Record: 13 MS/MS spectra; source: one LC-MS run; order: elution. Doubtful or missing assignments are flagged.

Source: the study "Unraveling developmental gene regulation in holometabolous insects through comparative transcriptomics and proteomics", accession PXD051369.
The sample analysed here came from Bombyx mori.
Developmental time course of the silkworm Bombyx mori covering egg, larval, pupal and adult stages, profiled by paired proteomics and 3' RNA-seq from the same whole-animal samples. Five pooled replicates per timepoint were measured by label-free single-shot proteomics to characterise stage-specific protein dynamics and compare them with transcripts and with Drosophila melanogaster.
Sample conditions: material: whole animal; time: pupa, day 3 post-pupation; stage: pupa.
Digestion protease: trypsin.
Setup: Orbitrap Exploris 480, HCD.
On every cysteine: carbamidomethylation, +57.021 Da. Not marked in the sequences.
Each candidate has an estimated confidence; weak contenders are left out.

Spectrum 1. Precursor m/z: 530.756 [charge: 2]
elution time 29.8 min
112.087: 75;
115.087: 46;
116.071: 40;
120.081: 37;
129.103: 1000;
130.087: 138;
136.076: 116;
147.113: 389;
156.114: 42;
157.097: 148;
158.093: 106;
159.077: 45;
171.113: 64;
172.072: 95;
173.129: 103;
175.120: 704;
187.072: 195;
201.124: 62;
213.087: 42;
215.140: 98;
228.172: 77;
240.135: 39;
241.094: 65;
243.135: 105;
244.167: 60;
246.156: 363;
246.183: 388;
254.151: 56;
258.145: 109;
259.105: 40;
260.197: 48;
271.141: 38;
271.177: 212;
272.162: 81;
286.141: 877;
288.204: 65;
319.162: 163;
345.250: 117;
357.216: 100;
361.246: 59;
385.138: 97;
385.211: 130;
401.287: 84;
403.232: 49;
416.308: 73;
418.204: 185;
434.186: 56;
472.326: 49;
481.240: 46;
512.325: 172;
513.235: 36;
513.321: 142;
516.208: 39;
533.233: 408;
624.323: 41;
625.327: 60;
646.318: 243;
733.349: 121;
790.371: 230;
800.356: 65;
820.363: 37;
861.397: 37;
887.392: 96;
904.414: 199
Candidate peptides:
#1 GVNGSLN(deam)GDAR (confidence 99%)
Backbone bonds with an ion: 8 of 10
Peak identities:
112.087: immonium R-NH3
129.103: a2
157.097: b2
158.093: y1-NH3
159.077: internal-DA-CO
172.072: internal-NG
173.129: internal-SL-CO
175.120: y1
187.072: internal-DA
201.124: internal-SL
240.135: internal-GSL-H2O
241.094: internal-NGS-H2O
246.156: y2
258.145: internal-GSL
259.105: internal-NGS
271.141: b3
286.141: internal-LN(deam)G
418.204: y4
516.208: y5-NH3
533.233: y5
646.318: y6
733.349: y7
790.371: y8
887.392: y9-NH3
904.414: y9

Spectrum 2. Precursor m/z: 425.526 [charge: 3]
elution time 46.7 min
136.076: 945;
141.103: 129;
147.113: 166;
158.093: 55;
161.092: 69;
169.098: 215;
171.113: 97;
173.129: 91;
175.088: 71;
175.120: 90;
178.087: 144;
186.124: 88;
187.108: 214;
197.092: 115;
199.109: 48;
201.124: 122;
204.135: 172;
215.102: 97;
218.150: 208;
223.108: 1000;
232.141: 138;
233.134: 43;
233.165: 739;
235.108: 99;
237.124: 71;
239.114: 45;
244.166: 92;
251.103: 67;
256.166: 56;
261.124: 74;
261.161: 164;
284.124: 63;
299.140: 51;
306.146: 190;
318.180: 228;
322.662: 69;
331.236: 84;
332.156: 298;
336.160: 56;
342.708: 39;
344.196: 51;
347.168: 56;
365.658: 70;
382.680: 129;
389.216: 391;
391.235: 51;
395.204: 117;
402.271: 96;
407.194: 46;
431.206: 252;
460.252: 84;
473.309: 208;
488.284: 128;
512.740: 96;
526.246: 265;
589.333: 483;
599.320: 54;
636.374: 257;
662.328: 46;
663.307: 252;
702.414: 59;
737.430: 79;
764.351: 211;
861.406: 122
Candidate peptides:
#1 SYYPTHMYGR (confidence 99%)
Backbone bonds with an ion: 8 of 9
Peak identities:
136.076: immonium Y
158.093: y1-NH3
175.120: y1
223.108: a2
232.141: y2
251.103: b2
332.156: y5²⁺
382.680: y6²⁺
395.204: y3
431.206: y7²⁺
512.740: y8²⁺
526.246: y4
663.307: y5
764.351: y6
861.406: y7

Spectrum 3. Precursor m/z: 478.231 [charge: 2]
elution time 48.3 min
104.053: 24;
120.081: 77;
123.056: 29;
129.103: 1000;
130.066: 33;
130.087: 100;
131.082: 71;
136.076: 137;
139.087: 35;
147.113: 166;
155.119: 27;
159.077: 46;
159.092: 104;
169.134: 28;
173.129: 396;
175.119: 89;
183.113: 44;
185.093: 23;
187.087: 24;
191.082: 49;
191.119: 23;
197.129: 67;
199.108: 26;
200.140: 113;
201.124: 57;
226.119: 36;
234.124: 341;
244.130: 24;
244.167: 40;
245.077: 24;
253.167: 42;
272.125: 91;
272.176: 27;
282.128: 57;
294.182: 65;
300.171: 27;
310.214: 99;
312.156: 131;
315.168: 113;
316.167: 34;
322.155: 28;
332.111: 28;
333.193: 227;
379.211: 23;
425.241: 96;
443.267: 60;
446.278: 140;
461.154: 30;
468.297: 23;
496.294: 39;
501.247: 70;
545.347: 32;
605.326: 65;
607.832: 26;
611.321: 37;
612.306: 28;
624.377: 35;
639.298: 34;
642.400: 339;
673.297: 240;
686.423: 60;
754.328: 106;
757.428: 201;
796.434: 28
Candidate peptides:
#1 SLDTDEFK at M+1 (confidence 55%)
Peak identities:
120.081: immonium F
129.103: y1-H2O
130.087: y1-NH3
147.113: y1
173.129: a2
183.113: b2-H2O
201.124: b2
294.182: y2
639.298: y5
754.328: y6

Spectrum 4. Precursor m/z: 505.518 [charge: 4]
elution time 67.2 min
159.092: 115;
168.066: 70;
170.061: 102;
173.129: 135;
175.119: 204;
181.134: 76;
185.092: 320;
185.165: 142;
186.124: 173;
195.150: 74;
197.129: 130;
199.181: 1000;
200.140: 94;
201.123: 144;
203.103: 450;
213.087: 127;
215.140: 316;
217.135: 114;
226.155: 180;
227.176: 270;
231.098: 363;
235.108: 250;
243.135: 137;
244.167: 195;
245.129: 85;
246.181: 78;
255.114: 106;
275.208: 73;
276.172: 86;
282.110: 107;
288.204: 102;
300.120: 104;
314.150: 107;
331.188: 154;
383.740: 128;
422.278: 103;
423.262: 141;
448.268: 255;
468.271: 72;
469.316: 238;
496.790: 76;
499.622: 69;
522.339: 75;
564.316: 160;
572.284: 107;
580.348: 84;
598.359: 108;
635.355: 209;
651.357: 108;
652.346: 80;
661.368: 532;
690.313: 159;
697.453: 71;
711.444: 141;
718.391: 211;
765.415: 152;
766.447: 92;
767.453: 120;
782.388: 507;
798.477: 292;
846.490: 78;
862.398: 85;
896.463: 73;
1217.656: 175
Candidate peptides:
#1 TEIEEAKPNGALDEVFKK at M+1 (confidence 85%)
Backbone bonds with an ion: 5 of 17
Peak identities:
203.103: a2
213.087: b2-H2O
231.098: b2
275.208: y2
422.278: y3
765.415: y6
1217.656: y11

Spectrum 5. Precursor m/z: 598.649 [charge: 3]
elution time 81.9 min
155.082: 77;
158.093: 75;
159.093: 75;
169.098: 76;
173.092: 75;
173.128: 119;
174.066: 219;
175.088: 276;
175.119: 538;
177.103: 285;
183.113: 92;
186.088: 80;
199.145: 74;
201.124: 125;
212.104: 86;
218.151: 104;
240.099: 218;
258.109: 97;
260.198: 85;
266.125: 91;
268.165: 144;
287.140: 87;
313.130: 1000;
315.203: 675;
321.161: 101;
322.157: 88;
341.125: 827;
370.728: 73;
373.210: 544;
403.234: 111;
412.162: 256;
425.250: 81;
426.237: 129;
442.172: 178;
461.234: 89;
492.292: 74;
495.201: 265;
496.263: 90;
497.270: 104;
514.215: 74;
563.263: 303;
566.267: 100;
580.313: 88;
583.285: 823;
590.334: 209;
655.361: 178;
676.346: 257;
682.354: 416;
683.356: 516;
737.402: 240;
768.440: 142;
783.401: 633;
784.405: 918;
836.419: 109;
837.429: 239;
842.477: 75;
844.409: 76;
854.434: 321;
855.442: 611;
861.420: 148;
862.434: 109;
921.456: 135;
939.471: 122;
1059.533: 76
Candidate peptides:
#1 LLHQYLYGQLCLDR at M+2 (confidence 90%)
Backbone bonds with an ion: 8 of 13
Peak identities:
158.093: y1-NH3
175.119: y1
403.234: y3
492.292: b4
563.263: y4
655.361: b5
676.346: y5
768.440: b6
844.409: y7-NH3
861.420: y7

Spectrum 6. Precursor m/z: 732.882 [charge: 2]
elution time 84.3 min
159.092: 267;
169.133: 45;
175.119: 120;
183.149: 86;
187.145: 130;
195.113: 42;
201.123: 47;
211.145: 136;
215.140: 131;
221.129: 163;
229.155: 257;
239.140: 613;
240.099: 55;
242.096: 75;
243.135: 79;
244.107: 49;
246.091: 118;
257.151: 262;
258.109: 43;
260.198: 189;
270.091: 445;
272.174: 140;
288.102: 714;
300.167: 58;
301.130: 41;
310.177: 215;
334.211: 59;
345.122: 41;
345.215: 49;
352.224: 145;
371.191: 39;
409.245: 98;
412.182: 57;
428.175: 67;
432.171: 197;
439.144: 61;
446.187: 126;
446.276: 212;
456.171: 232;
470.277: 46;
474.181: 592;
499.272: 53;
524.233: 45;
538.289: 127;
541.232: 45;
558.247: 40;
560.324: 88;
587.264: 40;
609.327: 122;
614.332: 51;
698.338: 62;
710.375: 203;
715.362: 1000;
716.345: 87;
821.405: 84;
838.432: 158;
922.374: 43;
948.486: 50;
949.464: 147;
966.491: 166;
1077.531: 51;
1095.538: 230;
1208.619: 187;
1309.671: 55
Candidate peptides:
#1 (ac)-LTLEQQTAEVYK (confidence 85%)
Backbone bonds with an ion: 10 of 11
Peak identities:
229.155: a2
239.140: b2-H2O
257.151: b2
310.177: y2
352.224: b3-H2O
371.191: internal-LEQ
409.245: y3
499.272: b4
538.289: y4
609.327: y5
710.375: y6
821.405: y7-NH3
838.432: y7
948.486: y8-H2O
949.464: y8-NH3
966.491: y8
1077.531: y9-H2O
1095.538: y9
1208.619: y10
1309.671: y11

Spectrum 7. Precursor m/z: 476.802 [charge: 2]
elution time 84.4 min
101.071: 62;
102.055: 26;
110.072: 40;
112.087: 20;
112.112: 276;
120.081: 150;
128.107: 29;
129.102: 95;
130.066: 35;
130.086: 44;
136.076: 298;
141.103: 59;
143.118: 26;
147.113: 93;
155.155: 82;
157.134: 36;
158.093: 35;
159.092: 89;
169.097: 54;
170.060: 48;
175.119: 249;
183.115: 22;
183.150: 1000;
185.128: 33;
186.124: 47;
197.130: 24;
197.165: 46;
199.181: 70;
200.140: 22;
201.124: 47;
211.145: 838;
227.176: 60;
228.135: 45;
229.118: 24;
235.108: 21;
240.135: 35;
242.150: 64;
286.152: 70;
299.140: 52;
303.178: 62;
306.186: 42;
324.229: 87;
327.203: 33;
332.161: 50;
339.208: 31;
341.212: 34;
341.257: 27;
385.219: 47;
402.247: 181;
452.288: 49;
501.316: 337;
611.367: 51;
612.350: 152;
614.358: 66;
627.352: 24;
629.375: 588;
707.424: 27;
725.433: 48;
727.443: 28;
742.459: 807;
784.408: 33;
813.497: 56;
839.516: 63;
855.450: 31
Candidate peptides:
#1 (+26)-LALQVVQR (confidence 85%)
Backbone bonds with an ion: 7 of 7
Peak identities:
101.071: immonium Q
112.087: immonium R-NH3
112.112: a1
157.134: internal-AL-CO
158.093: y1-NH3
175.119: y1
183.150: a2
185.128: internal-AL
200.140: internal-QV-CO
211.145: b2
228.135: internal-QV
242.150: internal-LQ
286.152: y2-NH3
303.178: y2
324.229: b3
327.203: internal-QVV
385.219: y3-NH3
402.247: y3
452.288: b4
501.316: y4
612.350: y5-NH3
629.375: y5
725.433: y6-NH3
742.459: y6
813.497: y7

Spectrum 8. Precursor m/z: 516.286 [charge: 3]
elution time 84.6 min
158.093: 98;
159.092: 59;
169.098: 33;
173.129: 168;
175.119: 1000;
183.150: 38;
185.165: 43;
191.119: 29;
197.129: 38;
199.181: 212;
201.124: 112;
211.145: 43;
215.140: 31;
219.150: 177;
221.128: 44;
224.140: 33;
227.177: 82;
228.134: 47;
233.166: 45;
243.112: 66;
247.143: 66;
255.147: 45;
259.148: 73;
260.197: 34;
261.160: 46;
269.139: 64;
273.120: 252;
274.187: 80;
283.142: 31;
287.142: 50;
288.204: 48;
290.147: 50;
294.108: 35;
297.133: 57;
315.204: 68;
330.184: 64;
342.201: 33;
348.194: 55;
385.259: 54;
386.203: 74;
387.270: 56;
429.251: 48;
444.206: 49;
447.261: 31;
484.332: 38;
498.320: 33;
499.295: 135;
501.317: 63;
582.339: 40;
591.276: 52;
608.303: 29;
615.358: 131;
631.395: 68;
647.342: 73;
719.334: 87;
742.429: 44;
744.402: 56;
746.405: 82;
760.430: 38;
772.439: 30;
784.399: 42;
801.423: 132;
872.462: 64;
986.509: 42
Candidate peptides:
#1 FVTVLNAGENNIVR at M+1 (confidence 99%)
Backbone bonds with an ion: 12 of 13
Peak identities:
158.093: y1-NH3
173.129: internal-VT-CO
175.119: y1
201.124: internal-VT
219.150: a2
228.134: internal-LN
247.143: b2
274.187: y2
330.184: b3-H2O
348.194: b3
387.270: y3
429.251: b4-H2O
447.261: b4
501.317: y4
615.358: y5
744.402: y6
784.399: y7-NH3
801.423: y7
872.462: y8
986.509: y9

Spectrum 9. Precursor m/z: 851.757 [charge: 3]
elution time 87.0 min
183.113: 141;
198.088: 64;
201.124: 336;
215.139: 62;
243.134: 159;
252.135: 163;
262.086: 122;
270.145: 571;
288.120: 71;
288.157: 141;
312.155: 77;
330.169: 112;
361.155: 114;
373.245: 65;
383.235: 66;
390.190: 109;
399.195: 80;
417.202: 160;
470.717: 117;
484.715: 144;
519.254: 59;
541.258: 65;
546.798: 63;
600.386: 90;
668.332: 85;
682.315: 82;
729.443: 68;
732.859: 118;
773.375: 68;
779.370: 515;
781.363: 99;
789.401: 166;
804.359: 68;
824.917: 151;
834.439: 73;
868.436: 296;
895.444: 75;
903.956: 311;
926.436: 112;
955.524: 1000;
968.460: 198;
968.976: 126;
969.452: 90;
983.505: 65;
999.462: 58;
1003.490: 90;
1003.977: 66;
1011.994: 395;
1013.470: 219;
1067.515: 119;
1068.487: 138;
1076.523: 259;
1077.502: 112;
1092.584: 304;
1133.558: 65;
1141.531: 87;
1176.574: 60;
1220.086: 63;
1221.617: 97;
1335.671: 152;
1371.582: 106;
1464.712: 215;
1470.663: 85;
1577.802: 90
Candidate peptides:
#1 ISSLESEASAIENEHPEEAQLIR at M+1 (confidence 99%)
Backbone bonds with an ion: 15 of 22
Peak identities:
183.113: b2-H2O
201.124: b2
215.139: internal-LE-CO
243.134: internal-LE
270.145: b3-H2O
288.120: internal-SEA
288.157: b3
312.155: internal-SLE-H2O
330.169: internal-SLE
417.202: internal-SSLE
546.798: y9²⁺
600.386: y5
668.332: y11²⁺
732.859: y12²⁺
789.401: y13²⁺
824.917: y14²⁺
868.436: y15²⁺
895.444: y16-NH3²⁺
903.956: y16²⁺
955.524: y8
1003.490: y18-NH3²⁺
1011.994: y18²⁺
1067.515: y19-H2O²⁺
1076.523: y19²⁺
1092.584: y9
1176.574: y21²⁺
1220.086: y22²⁺
1221.617: y10
1335.671: y11
1464.712: y12
1577.802: y13

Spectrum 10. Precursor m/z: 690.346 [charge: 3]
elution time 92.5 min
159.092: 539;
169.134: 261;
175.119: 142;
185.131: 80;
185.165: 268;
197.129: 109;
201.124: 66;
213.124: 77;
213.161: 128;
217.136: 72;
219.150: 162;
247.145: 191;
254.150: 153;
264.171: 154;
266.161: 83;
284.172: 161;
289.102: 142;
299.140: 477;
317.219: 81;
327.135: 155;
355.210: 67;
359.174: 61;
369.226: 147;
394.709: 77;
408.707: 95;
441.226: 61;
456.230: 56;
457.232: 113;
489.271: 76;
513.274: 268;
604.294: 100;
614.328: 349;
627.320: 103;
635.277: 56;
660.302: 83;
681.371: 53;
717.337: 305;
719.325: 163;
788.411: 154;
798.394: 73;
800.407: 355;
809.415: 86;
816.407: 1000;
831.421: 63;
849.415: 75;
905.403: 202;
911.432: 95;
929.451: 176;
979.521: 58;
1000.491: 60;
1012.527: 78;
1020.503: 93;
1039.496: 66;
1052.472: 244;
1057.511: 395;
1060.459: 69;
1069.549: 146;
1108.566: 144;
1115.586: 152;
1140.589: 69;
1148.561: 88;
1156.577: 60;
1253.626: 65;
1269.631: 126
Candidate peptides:
#1 (ac)-VAYHFGVPVGAEWTGTAHK (confidence 85%)
Backbone bonds with an ion: 12 of 18
Peak identities:
159.092: immonium W
169.134: internal-VP-CO
185.131: a2
197.129: internal-VP
213.124: b2
254.150: internal-GVP
266.161: y2-H2O
284.172: y2
355.210: y3
359.174: b6²⁺
408.707: b7²⁺
441.226: internal-HFGV
457.232: b8²⁺
513.274: y5
614.328: y6
627.320: y12²⁺
717.337: b6
788.411: a7
798.394: b7-H2O
800.407: y7
816.407: b7
911.432: y8-H2O
929.451: y8
1000.491: y9
1012.527: b9
1039.496: y10-H2O
1057.511: y10
1069.549: b10
1140.589: b11
1156.577: y11
1253.626: y12
1269.631: b12

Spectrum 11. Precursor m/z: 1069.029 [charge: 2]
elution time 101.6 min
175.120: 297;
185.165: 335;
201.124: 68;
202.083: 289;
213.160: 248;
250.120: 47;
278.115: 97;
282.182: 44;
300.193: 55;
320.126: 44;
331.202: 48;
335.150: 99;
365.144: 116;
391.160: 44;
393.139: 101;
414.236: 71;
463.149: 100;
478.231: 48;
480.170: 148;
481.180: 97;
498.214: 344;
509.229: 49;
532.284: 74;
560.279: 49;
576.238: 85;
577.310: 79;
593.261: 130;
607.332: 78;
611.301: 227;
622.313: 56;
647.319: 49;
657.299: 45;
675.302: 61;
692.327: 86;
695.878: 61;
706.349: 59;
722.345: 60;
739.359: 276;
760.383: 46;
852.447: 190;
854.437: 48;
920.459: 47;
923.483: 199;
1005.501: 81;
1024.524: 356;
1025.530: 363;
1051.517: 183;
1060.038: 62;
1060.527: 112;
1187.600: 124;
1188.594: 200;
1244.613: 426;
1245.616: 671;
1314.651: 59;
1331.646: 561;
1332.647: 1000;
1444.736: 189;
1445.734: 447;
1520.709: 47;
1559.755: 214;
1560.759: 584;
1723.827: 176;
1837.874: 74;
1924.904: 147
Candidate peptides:
#1 VLSNYDLSGYTALQIYCR at M+1 (confidence 99%)
Backbone bonds with an ion: 16 of 17
Peak identities:
175.120: y1
185.165: a2
201.124: internal-LS
202.083: internal-SN
213.160: b2
250.120: internal-NY-CO
278.115: internal-NY
282.182: b3-H2O
300.193: b3
335.150: y2
365.144: internal-SNY
393.139: internal-NYD
414.236: b4
478.231: internal-LSNY
480.170: internal-SNYD
498.214: y3
560.279: b5-NH3
611.301: y4
675.302: b6-NH3
692.327: b6
739.359: y5
852.447: y6
923.483: y7
1024.524: y8
1025.530: y8 13C
1187.600: y9
1188.594: y9 13C
1244.613: y10
1245.616: y10 13C
1331.646: y11
1332.647: y11 13C
1444.736: y12
1445.734: y12 13C
1559.755: y13
1560.759: y13 13C

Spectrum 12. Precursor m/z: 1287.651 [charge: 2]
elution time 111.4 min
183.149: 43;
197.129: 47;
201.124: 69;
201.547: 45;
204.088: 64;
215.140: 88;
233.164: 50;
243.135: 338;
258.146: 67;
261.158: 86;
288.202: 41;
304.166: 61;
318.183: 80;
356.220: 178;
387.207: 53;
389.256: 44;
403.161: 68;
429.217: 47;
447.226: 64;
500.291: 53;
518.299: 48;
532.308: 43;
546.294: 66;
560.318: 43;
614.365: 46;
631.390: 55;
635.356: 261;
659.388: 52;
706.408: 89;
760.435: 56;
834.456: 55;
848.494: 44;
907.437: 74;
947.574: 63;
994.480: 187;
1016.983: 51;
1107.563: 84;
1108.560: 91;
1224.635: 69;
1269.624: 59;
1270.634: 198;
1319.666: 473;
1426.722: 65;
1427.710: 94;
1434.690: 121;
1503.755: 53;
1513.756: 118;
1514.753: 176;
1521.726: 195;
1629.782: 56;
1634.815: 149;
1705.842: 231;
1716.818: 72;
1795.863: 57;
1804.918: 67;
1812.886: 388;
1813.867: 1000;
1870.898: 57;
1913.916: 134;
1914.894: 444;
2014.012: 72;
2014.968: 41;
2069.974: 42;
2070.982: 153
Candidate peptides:
#1 LELFGVTPSDSGVYICQAPSYLR at M+2 (confidence 99%)
Backbone bonds with an ion: 14 of 22
Peak identities:
215.140: a2
243.135: b2
258.146: internal-GVT
288.202: y2
304.166: internal-FGV
318.183: internal-LFG
356.220: b3
447.226: internal-ELFG
560.318: b5
631.390: a6
635.356: y5
659.388: b6
760.435: b7
834.456: y7
994.480: y8
1107.563: y9
1108.560: y9 13C
1270.634: y10
1426.722: y12
1513.756: y13
1514.753: y13 13C
1795.863: y16-NH3
1812.886: y16
1913.916: y17
2069.974: y19
2070.982: y19 13C

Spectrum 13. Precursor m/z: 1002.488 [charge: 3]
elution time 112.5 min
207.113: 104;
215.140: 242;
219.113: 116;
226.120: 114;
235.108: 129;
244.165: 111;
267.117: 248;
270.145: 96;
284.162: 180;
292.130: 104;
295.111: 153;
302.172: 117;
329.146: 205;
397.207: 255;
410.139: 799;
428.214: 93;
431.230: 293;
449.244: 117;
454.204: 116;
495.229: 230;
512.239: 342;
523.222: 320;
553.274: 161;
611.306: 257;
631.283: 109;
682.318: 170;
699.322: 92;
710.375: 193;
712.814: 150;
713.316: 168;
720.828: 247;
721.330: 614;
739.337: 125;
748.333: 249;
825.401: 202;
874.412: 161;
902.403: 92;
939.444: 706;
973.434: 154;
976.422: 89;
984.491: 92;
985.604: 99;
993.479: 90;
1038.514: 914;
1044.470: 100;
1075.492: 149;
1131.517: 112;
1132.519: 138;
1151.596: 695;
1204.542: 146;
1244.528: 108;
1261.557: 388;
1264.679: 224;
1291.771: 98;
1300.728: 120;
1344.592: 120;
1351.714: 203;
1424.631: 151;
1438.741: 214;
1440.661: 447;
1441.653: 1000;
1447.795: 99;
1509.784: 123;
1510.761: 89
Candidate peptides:
#1 YMDLPQNNVEGYAASSLLVNDVVDSYK at M+1 (confidence 90%)
Backbone bonds with an ion: 21 of 26
Peak identities:
207.113: internal-YA-CO
226.120: internal-PQ
235.108: internal-YA
267.117: a2
292.130: internal-GYA
295.111: b2
329.146: internal-VND
397.207: y3
410.139: b3
428.214: internal-VNDV
454.204: internal-PQNN
495.229: a4
512.239: y4
523.222: b4
553.274: internal-PQNNV
611.306: y5
682.318: internal-PQNNVE
710.375: y6
748.333: b6
825.401: y7
939.444: y8
976.422: b8
1038.514: y9
1075.492: b9
1151.596: y10
1204.542: b10
1244.528: b11-NH3
1261.557: b11
1264.679: y11
1351.714: y12
1424.631: b12
1438.741: y13
1509.784: y14